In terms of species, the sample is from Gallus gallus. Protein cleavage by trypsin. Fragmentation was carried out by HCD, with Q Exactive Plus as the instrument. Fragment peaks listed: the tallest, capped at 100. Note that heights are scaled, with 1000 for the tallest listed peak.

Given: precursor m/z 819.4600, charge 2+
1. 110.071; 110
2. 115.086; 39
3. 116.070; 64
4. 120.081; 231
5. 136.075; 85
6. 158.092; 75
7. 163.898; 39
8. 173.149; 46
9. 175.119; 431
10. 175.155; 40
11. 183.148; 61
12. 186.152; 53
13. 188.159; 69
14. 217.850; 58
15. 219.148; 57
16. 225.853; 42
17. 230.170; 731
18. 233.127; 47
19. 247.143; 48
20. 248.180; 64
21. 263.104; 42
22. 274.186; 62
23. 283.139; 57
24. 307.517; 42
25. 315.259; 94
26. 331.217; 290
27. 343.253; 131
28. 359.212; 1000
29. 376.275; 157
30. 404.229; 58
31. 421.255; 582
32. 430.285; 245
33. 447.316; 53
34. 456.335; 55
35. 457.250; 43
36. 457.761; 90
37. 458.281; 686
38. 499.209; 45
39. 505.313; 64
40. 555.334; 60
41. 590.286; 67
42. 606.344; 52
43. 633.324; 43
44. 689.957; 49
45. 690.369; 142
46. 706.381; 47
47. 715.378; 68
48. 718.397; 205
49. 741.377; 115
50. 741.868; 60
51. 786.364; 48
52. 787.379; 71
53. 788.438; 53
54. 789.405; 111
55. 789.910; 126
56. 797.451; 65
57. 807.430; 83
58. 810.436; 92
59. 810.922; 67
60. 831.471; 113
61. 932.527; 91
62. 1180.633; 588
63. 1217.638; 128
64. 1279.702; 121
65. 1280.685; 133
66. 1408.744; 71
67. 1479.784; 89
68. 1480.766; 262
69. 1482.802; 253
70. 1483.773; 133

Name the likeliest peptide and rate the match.
(tmt)-EVPYLTVADFVR [99%]

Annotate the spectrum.
359.212,b1
230.170,tag ion
458.281,b2
1180.633,y10
421.255,y3
175.119,y1
331.217,a1
430.285,a2
120.081,imm F
718.397,b4
1279.702,y11
831.471,b5
932.527,b6
136.075,imm Y
807.430,y7
158.092,y1-NH3
590.286,y5-NH3
274.186,y2
555.334,b3
219.148,int. FV-CO
247.143,int. FV
706.381,y6
263.104,int. DF

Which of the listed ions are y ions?
y1, y2, y3, y6, y7, y10 and y11.

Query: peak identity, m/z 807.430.
m/z 807.430 is labelled y7, which refers to the last 7 residues (TVADFVR), charge 1+.